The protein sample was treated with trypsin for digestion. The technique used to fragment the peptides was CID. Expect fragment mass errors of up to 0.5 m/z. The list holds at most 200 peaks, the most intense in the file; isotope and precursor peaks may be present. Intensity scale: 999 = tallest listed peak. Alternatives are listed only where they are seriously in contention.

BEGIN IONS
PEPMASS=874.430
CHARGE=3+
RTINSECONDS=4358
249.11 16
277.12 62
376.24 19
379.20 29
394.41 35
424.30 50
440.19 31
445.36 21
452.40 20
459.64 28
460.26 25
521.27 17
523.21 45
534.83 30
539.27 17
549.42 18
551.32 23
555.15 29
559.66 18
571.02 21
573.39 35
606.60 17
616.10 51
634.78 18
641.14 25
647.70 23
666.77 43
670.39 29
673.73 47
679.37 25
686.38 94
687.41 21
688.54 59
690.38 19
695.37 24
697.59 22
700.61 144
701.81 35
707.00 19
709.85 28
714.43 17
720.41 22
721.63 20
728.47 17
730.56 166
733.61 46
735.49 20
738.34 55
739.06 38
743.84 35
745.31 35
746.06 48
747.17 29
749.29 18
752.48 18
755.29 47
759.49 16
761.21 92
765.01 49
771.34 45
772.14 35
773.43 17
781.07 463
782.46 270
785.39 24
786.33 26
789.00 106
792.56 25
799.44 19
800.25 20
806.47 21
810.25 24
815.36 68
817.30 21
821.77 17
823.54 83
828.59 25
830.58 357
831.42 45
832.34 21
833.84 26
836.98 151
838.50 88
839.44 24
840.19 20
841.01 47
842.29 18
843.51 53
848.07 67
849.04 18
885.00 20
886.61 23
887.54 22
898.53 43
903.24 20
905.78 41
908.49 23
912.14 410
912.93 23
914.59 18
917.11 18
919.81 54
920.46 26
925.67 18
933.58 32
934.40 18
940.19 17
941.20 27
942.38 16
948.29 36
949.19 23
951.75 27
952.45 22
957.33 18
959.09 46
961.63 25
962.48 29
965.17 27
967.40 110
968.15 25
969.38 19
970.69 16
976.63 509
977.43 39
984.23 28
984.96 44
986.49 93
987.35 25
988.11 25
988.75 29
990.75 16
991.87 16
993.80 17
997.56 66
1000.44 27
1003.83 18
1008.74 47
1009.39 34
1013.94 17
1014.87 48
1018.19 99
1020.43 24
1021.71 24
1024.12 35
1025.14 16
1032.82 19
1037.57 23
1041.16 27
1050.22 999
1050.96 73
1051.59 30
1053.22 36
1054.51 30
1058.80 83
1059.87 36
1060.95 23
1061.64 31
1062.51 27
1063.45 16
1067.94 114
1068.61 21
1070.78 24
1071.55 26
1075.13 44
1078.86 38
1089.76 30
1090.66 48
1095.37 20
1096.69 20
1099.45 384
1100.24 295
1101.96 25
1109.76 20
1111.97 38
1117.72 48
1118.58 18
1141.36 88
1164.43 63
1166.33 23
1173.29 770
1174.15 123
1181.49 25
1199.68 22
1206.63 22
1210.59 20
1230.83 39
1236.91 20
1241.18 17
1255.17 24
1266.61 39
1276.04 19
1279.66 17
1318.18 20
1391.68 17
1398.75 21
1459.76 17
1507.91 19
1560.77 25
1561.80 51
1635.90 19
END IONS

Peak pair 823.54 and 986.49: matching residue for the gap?
Difference 162.95, in line with tyrosine (Y) (residue mass 163.06).

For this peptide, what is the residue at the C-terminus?
K = lysine.

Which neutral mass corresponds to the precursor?
The m/z less the proton mass (1.00728), all multiplied by 3, is 2620.268 Da.

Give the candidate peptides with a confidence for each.
LYFVM[Oxidation]EYVTGGDLMYHIQQLGK
ID confidence: 0.99
Also possible: none

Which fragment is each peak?
b2 277.12 | b3 424.30 | y4 445.36 | b4 523.21 | y5 573.39 | b5 670.39 | y6 686.38 | y6 isotope 687.41 | y18+++ 700.61 | y13++ 730.56 | y14++ 781.07 | y20+++ 782.46 | y7 823.54 | y15++ 830.58 | y21+++ 836.98 | y16++ 912.14 | b7 962.48 | y17-H2O++ 967.40 | y17++ 976.63 | y8 986.49 | y8 isotope 987.35 | y18++ 1050.22 | y19++ or y9-H2O 1099.45 | y20++ 1173.29 | y14 1560.77

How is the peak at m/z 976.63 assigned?
The peak at m/z 976.63 belongs to y17++, i.e. the last 17 residues (EYVTGGDLMYHIQQLGK), charge 2+.

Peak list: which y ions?
y4, y5, y6, y7, y8, y13, y14, y15, y16, y17, y18, y20 and y21.

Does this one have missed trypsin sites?
Missed cleavages: none.

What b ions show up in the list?
b2, b3, b4, b5 and b7.